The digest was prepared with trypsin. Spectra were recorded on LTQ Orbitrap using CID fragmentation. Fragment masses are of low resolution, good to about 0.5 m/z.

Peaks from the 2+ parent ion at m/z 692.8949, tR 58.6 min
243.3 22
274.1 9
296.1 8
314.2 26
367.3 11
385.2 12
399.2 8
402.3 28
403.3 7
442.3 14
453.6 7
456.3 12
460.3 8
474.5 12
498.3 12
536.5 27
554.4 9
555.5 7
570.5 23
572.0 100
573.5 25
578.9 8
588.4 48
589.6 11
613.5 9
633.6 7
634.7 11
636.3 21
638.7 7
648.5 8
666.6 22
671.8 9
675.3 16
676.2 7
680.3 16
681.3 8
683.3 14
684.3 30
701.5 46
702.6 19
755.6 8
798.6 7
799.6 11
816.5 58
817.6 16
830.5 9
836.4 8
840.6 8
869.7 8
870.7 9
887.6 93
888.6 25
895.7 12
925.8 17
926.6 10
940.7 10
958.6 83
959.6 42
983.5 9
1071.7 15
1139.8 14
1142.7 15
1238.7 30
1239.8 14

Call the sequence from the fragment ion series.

Precursor record: m/z 692.8949 | charge 2+ | neutral mass 1383.775 Da.

Reading from the C-terminal end, the y series starts at water plus a proton (19.018):
y? 402.3: +383.3 = residues not identified by this step
y? 588.4: +186.1 = a gap that could be W, or A + D, or E + G, or S + V
y? 701.5: +113.1 = L/I
y? 816.5: +115.0 = D
y? 887.6: +71.1 = A
y? 958.6: +71.0 = A
y? 1071.7: +113.1 = L/I
y? 1142.7: +71.0 = A
Difference between MH+ and the last y ion: 242.1 = a gap that could be E + L/I, or K/Q + N

b ladder (N-terminus first), start = proton (1.007):
b2 243.3: +242.3 = a gap that could be E + L/I, or K/Q + N
b3 314.2: +70.9 = A
b5 498.3: +184.1 = a gap that could be A + L/I, or P + S
b? 983.5: +485.2 = residues not identified by this step
b? 1139.8: +156.3 = R
b? 1238.7: +98.9 = V
Last b ion to whole peptide (MH+, less water): 128.1 = K/Q

These singly charged ions give only part of the sequence: [gap 242.3]ALAADL[gap 186.1]RV(K/Q). L stands for leucine or isoleucine, which have the same mass.

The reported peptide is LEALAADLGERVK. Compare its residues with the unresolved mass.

LE weighs 242.127, for the gap of 242.3.
GE weighs 186.064, for the gap of 186.1.
Its calculated mass is 1383.772 Da, and the precursor gives 1383.775.

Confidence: 99%
Labelled peaks: 402.3 -> y3+ +RVK, 588.4 -> y5+ +GE, 701.5 -> y6+ +L, 816.5 -> y7+ +D, 887.6 -> y8+ +A, 958.6 -> y9+ +A, 1071.7 -> y10+ +L, 536.5 -> y10++, 1142.7 -> y11+ +A, 572.0 -> y11++, 243.3 -> b2+ +LE, 314.2 -> b3+ +A, 498.3 -> b5+ +LA, 983.5 -> b10+, 1139.8 -> b11+ +R, 1238.7 -> b12+ +V, 798.6 -> y7-H2O+, 869.7 -> y8-H2O+, 296.1 -> b3-H2O+, 836.4 -> b9-H2O+, 399.2 -> a4+, 403.3 -> y3+ iso1, 589.6 -> y5+ iso1, 702.6 -> y6+ iso1, 817.6 -> y7+ iso1, 888.6 -> y8+ iso1, 959.6 -> y9+ iso1, 1239.8 -> b12+ iso1